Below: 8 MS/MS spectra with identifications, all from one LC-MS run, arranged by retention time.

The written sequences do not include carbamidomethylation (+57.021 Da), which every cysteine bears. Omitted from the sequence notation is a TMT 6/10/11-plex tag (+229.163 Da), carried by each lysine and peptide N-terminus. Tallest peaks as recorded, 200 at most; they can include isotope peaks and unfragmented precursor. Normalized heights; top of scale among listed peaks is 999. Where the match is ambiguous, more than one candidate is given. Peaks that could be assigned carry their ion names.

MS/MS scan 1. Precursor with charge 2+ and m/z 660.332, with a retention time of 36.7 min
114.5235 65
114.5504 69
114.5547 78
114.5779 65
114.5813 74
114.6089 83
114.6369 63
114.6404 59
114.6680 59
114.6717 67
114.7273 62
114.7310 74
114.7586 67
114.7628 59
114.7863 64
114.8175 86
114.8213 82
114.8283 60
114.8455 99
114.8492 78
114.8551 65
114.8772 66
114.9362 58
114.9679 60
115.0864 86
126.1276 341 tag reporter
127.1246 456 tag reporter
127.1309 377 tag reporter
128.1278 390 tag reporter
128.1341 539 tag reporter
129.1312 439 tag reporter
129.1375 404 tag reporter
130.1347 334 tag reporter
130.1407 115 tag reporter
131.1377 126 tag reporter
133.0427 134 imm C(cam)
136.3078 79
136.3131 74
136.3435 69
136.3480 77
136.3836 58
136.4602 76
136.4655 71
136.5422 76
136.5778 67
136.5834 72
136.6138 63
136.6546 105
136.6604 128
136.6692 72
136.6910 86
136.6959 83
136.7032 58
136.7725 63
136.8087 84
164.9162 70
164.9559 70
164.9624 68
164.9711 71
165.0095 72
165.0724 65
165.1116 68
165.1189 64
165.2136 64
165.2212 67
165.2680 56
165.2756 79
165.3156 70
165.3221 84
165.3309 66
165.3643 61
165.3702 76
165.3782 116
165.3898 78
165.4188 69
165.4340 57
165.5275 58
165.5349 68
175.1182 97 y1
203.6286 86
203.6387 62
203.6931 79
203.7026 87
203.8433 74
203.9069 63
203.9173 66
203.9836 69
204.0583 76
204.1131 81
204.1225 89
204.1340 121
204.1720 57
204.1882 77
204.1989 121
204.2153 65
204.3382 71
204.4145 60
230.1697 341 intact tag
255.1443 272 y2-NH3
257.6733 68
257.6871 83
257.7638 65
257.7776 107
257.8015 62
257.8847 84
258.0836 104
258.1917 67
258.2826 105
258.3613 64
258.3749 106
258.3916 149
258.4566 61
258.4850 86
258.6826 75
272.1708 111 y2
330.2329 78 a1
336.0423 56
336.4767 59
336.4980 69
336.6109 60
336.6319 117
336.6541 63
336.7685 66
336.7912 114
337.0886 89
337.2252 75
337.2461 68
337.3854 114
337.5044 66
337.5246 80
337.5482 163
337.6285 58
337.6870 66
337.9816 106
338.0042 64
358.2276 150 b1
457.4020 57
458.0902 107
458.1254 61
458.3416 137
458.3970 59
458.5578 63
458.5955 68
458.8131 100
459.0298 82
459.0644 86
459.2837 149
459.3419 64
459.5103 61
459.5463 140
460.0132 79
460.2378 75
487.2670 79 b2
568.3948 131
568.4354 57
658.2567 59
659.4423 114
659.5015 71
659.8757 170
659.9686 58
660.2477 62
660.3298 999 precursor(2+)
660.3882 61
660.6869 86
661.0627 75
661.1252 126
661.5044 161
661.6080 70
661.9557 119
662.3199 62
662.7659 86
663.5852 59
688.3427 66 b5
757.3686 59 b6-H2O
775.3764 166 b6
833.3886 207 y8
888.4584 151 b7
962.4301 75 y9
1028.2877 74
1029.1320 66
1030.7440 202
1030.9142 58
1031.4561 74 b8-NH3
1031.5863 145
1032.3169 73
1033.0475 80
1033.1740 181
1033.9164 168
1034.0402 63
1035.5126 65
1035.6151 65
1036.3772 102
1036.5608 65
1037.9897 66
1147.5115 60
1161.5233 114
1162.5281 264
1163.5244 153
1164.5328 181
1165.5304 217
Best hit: QEGSGSLCPR
How sure: 99%
Other candidates: none close
Share of listed intensity explained: 31%; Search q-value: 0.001; Order not shown by the fragments: G3-G5

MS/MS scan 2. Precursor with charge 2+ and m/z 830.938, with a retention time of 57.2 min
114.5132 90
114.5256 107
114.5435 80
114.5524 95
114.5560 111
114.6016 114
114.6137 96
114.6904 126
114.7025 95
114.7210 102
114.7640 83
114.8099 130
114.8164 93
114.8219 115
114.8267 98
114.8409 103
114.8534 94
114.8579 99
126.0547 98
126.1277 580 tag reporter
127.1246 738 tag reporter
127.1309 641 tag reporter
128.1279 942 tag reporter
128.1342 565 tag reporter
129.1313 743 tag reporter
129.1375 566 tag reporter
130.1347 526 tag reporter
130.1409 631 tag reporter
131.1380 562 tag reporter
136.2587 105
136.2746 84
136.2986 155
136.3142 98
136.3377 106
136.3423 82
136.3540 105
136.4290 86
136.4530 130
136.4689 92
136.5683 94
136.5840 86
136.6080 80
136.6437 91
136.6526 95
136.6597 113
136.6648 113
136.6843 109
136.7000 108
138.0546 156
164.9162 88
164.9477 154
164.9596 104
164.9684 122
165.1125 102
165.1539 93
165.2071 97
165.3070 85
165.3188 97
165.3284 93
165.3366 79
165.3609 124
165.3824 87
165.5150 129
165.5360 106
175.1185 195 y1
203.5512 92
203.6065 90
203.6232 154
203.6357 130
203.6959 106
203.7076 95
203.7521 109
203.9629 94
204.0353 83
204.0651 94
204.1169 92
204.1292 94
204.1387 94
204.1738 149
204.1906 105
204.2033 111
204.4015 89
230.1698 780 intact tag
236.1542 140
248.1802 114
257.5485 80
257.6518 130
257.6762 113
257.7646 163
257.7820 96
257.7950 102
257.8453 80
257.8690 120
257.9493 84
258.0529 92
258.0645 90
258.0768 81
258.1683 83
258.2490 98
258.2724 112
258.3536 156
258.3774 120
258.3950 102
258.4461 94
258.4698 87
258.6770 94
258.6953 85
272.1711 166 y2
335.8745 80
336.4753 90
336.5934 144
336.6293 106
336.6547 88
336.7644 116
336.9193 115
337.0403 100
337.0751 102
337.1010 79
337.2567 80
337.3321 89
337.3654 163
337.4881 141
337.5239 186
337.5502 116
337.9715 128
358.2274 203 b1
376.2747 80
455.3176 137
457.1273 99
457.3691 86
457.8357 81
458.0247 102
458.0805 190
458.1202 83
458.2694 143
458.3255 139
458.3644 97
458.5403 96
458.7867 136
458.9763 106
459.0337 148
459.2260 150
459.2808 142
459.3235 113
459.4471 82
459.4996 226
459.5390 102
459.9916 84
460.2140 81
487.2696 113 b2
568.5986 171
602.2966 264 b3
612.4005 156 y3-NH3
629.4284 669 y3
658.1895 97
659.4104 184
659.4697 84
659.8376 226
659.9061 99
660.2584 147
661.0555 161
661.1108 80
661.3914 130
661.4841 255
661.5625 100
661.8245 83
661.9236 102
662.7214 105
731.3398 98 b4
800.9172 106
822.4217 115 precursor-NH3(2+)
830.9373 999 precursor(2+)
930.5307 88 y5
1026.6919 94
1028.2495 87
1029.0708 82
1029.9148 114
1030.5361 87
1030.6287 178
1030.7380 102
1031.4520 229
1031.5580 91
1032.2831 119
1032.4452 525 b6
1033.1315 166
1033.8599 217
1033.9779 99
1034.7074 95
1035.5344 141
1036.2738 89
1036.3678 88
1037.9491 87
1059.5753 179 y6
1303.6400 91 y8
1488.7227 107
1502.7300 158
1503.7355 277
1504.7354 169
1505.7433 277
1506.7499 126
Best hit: QEDEWDKPR
How sure: 99%
Other candidates: none close
Share of listed intensity explained: 36%; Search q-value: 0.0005; Order not shown by the fragments: W5-D6

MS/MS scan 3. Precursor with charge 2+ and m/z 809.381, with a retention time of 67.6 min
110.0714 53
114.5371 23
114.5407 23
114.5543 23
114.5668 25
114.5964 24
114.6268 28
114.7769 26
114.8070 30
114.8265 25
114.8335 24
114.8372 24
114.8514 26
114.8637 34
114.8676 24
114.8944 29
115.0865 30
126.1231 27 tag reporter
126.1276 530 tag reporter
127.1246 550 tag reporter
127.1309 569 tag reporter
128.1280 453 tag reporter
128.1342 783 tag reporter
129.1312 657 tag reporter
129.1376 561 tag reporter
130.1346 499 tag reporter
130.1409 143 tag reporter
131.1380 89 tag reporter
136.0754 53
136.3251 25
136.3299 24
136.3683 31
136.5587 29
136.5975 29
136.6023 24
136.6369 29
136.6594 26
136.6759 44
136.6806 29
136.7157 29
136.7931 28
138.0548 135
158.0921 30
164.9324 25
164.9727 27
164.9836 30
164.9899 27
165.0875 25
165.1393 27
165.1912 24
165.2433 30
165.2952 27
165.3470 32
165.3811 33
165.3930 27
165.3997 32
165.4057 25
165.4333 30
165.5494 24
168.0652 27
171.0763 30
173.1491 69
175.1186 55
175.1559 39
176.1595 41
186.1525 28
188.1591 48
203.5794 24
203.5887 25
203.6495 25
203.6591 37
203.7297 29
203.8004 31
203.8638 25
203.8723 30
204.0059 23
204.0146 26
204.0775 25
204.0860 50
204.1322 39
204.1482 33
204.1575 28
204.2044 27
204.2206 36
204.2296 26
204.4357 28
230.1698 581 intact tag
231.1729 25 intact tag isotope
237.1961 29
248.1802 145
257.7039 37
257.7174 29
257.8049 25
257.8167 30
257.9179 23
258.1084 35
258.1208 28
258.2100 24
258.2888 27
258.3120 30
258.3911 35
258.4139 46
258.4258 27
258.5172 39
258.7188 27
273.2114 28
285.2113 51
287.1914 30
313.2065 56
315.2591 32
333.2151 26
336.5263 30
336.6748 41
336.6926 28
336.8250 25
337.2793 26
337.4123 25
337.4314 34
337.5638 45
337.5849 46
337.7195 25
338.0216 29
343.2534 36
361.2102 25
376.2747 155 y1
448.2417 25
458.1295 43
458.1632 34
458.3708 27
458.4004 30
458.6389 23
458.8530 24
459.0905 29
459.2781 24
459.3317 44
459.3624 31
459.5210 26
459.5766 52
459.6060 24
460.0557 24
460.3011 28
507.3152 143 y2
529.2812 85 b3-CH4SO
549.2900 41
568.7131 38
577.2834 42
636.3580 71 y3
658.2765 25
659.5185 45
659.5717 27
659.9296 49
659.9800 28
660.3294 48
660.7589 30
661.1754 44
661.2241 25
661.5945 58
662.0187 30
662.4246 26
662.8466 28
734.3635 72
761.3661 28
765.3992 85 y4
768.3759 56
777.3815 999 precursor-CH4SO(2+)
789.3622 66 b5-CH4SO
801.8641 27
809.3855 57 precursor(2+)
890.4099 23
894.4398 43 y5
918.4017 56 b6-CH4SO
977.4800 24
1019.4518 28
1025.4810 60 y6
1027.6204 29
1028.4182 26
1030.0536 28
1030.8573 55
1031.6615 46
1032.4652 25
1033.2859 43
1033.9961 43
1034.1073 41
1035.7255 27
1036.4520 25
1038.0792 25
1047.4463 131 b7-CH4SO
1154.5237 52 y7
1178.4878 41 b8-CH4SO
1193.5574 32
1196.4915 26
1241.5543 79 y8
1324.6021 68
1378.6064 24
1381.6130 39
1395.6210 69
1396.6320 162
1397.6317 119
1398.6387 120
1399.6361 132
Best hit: M[+15.9949]SEMEEEMK
How sure: 90%
Other candidates: none close
Share of listed intensity explained: 55%; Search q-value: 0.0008; Order not shown by the fragments: none

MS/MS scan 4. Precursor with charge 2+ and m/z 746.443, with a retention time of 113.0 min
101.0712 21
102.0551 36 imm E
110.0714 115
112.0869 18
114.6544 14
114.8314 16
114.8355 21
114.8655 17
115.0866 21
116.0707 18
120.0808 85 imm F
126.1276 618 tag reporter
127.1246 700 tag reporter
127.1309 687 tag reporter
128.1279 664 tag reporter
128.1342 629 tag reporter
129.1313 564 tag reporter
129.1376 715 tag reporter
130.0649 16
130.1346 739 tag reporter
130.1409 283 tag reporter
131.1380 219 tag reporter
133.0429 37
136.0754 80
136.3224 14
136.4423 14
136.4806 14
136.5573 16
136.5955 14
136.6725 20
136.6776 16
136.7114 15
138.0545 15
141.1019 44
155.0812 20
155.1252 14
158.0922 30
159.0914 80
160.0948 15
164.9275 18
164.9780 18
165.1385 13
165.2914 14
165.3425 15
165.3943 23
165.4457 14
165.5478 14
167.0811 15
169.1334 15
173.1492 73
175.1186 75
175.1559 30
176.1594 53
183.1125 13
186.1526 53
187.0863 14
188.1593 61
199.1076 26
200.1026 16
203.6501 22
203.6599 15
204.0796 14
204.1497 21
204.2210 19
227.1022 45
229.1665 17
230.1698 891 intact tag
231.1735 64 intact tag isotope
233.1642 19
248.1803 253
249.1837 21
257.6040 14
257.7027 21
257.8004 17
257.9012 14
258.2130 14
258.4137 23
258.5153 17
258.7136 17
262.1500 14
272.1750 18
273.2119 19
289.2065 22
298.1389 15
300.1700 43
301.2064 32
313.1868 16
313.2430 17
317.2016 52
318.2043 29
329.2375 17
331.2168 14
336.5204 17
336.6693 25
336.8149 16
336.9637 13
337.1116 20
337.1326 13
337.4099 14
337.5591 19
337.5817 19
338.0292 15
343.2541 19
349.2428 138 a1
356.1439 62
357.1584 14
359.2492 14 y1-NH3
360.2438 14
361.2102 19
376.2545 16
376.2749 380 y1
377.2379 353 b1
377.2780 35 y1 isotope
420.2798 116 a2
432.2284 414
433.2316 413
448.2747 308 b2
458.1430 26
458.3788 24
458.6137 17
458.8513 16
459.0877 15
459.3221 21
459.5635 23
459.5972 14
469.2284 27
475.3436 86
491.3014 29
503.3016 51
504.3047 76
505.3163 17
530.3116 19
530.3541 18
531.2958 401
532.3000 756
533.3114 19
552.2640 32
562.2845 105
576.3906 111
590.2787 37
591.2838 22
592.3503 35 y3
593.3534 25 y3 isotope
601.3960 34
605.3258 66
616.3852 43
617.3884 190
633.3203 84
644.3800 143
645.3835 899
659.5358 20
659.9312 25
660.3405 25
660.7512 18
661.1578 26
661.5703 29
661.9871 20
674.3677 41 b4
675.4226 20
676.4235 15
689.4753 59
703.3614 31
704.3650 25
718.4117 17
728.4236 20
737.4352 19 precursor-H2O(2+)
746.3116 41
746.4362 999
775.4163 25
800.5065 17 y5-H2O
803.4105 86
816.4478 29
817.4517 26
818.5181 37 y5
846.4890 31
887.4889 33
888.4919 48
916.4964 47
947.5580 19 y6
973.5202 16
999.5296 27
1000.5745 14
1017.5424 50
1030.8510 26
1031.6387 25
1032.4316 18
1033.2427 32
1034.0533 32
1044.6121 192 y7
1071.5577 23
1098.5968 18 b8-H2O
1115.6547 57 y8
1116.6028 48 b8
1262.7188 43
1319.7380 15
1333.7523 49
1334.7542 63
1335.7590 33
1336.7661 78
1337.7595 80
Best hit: FAPELLESK
How sure: 98%
Other candidates: none close
Share of listed intensity explained: 49%; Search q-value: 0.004; Order not shown by the fragments: E7-S8

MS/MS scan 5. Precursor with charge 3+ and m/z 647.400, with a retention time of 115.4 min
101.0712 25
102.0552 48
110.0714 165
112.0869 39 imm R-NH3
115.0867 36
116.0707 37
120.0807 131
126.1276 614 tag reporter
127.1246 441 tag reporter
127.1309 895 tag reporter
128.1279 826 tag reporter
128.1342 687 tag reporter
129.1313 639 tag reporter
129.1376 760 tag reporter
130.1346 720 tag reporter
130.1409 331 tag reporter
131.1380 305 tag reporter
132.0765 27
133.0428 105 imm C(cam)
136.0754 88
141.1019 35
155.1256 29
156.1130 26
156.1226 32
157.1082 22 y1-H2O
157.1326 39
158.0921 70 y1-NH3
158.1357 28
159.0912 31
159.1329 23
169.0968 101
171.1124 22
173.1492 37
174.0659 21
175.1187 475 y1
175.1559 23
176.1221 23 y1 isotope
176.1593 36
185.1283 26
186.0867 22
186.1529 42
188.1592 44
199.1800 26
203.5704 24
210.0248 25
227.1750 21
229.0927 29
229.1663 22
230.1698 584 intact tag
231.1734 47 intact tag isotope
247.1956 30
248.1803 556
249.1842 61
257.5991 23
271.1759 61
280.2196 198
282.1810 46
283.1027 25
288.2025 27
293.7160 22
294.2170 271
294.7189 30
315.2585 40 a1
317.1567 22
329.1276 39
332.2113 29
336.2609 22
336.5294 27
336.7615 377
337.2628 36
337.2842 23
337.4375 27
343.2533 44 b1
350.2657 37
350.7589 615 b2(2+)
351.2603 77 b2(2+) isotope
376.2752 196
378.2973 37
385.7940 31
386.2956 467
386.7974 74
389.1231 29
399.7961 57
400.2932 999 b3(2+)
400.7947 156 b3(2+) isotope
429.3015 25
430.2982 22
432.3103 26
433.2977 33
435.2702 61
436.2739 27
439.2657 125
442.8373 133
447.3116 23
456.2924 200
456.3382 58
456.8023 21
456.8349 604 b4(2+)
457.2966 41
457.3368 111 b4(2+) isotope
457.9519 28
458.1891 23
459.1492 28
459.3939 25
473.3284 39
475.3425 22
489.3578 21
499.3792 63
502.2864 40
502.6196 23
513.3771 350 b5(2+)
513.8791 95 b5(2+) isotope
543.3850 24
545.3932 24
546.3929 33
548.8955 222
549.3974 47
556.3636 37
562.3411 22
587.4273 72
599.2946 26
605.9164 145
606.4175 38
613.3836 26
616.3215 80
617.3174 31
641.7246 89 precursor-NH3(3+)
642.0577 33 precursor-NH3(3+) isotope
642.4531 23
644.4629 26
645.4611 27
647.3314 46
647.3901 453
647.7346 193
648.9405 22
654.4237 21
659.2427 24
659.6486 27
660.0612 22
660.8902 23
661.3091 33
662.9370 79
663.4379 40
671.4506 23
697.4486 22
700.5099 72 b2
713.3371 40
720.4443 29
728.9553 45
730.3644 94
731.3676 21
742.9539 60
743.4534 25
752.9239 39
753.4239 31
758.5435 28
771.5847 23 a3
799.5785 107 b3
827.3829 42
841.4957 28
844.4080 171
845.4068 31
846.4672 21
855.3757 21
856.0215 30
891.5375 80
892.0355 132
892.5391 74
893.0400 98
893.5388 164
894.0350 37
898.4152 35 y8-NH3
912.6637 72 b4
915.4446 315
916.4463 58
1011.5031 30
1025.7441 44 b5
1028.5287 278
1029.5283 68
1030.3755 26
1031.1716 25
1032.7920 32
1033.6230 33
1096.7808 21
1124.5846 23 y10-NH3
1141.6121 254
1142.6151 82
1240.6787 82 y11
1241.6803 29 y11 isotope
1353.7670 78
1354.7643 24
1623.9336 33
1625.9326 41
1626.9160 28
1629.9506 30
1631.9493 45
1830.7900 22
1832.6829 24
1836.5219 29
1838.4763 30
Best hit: LKVLIPLGPDCTR
How sure: 85%
Other candidates: something unlisted (prob. 15%)
Share of listed intensity explained: 53%; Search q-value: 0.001; Order not shown by the fragments: P6-T12

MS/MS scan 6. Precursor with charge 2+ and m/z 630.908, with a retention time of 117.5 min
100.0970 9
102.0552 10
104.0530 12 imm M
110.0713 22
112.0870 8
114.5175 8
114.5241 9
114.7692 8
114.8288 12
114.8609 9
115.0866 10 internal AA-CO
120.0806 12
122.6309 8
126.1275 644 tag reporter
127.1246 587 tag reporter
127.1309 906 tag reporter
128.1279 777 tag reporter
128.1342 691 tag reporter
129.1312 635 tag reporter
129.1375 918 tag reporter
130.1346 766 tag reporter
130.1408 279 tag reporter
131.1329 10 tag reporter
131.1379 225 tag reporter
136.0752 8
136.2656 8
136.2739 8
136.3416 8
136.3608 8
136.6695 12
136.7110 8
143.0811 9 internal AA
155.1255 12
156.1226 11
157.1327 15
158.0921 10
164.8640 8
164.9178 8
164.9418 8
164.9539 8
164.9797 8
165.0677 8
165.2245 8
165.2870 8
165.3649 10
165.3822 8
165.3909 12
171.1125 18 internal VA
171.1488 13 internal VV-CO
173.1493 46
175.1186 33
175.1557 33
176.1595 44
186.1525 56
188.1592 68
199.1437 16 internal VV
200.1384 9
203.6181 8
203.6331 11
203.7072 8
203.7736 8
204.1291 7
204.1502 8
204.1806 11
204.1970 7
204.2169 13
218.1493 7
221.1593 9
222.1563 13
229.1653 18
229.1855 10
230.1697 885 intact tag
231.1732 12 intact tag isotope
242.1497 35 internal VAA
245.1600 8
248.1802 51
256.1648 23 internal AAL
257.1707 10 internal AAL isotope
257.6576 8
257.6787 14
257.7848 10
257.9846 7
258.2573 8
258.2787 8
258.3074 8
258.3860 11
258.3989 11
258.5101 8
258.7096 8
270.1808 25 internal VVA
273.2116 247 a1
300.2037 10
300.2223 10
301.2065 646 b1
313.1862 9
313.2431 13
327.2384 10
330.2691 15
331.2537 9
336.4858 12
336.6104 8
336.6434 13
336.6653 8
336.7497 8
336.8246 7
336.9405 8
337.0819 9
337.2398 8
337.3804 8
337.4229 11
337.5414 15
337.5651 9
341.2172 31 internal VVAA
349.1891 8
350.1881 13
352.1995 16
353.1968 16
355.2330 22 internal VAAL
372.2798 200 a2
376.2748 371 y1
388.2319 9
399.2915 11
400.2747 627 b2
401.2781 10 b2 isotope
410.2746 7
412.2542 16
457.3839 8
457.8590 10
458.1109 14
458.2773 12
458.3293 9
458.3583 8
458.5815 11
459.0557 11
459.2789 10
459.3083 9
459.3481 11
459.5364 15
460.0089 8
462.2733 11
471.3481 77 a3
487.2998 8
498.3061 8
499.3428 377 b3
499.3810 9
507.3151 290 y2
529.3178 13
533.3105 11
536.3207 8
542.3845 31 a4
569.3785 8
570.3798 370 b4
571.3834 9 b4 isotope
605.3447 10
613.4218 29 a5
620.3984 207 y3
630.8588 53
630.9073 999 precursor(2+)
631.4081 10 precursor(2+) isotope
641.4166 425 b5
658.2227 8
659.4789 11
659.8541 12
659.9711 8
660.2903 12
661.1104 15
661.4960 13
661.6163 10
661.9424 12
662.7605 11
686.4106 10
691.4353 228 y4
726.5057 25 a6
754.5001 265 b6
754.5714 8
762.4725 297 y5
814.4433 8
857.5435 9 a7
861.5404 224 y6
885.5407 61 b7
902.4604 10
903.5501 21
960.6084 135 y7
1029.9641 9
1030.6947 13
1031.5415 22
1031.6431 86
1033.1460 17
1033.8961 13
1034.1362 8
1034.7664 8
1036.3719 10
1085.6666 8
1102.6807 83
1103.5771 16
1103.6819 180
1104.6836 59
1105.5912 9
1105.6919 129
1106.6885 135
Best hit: AVVAALMK
How sure: 99%
Other candidates: none close
Share of listed intensity explained: 85%; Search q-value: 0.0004; Order not shown by the fragments: none

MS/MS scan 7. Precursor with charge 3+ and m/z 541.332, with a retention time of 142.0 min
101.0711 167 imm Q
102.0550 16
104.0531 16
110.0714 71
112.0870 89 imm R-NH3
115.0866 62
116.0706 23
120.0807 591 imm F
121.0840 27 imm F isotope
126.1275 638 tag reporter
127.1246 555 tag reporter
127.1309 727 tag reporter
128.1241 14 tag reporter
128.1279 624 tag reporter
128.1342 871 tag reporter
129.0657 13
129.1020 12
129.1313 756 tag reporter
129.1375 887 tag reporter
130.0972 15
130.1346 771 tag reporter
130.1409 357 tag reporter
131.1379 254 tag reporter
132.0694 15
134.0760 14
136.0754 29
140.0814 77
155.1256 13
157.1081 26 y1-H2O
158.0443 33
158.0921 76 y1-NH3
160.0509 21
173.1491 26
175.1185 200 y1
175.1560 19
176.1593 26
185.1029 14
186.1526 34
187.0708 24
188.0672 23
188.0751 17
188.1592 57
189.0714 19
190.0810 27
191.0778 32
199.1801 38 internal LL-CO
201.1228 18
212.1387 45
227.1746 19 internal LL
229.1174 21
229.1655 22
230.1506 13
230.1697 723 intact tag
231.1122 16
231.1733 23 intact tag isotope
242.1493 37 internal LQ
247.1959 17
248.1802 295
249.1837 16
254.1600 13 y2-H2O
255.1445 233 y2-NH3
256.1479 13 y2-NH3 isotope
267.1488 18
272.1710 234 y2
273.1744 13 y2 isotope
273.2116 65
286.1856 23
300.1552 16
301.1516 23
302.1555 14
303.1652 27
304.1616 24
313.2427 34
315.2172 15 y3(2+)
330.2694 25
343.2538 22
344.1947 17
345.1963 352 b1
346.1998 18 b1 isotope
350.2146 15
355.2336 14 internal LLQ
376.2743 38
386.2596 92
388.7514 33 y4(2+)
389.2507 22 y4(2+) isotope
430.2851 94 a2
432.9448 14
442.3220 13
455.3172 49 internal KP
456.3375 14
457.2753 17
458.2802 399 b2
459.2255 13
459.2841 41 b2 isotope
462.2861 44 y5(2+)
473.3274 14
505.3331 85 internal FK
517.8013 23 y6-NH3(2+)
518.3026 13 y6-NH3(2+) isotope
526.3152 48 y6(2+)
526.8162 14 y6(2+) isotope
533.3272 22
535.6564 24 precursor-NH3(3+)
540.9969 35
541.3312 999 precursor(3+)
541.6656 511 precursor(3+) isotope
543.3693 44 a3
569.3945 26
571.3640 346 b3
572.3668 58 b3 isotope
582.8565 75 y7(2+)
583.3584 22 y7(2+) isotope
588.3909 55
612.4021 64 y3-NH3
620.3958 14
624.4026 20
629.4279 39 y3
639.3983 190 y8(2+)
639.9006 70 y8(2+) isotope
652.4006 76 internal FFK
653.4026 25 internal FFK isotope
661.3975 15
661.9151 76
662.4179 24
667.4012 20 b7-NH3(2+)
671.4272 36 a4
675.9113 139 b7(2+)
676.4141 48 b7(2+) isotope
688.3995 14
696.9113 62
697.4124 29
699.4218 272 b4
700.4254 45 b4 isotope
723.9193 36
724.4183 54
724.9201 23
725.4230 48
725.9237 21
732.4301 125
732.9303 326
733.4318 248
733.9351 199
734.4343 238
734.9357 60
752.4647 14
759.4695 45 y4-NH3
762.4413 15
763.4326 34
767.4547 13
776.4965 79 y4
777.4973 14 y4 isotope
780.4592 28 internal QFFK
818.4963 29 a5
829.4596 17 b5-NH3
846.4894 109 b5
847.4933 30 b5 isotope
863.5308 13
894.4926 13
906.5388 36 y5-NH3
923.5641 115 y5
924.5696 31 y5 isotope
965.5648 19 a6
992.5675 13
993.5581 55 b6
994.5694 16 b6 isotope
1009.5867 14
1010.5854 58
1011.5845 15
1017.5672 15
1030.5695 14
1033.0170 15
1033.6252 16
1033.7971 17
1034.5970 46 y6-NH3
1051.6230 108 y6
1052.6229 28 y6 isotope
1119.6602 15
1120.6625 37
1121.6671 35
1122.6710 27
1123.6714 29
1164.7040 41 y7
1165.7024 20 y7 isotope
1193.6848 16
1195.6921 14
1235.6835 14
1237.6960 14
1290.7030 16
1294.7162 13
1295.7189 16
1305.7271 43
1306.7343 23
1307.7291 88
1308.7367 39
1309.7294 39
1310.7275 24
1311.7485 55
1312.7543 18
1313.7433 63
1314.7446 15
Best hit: DLLQFFKPR
How sure: 99%
Other candidates: none close
Share of listed intensity explained: 76%; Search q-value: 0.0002; Order not shown by the fragments: none

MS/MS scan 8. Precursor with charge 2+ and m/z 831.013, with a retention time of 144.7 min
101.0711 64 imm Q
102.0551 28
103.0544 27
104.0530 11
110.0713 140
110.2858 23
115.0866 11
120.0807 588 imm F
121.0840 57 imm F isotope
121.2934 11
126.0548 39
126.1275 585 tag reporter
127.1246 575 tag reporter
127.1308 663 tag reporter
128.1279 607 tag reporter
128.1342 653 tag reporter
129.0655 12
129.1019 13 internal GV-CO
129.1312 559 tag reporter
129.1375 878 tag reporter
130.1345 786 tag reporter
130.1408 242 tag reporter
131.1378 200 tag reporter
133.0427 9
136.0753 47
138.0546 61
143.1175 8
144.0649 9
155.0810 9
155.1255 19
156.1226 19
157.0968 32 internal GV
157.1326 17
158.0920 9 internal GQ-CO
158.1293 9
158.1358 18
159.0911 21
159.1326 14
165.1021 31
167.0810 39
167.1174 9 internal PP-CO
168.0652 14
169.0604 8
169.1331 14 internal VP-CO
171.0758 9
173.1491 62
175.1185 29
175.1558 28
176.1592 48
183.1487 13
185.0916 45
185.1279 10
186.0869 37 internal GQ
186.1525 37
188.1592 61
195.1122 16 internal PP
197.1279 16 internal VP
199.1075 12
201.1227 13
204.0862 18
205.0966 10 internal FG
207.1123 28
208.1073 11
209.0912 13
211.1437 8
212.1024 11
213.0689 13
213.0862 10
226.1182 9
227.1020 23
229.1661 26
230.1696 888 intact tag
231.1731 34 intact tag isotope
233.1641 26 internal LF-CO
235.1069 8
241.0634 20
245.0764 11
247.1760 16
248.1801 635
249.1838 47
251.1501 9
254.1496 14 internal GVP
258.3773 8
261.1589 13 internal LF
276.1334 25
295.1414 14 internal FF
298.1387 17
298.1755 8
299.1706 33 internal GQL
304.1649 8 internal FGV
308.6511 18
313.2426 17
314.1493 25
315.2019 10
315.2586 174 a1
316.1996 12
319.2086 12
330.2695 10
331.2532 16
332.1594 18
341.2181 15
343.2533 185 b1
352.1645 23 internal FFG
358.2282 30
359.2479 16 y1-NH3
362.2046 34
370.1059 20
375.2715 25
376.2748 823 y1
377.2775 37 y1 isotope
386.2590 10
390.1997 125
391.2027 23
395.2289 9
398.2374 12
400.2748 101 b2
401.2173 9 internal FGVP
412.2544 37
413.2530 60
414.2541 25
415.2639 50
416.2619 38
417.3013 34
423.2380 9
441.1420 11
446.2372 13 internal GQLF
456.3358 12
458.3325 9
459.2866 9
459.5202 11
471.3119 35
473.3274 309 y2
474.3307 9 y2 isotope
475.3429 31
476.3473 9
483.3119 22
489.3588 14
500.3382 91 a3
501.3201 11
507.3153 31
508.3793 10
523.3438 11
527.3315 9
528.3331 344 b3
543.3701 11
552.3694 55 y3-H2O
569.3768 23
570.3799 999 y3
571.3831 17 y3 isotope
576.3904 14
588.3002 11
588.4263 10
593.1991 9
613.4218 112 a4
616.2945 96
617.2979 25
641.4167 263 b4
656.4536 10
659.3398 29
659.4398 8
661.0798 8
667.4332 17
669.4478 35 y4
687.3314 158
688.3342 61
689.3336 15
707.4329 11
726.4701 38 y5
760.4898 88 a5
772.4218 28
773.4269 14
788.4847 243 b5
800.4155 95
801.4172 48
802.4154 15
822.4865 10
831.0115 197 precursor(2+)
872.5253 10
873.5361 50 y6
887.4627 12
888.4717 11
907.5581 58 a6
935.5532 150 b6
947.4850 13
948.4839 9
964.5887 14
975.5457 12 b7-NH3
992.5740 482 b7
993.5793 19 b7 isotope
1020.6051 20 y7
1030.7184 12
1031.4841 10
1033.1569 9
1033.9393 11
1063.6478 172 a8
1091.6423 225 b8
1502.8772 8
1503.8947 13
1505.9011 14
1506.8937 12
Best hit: IGQLFFGVPPK
How sure: 99%
Other candidates: none close
Share of listed intensity explained: 77%; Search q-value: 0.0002; Order not shown by the fragments: none

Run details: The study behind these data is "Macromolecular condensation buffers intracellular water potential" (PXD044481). This one is from Mus musculus. The sample: material: primary lung fibroblasts; tmt channels: control, hypoosmotic, hyperosmotic, low temperature, high temperature (duplicates) mixed in one run. Cleaved with trypsin. Instrument and fragmentation method: Q Exactive, HCD.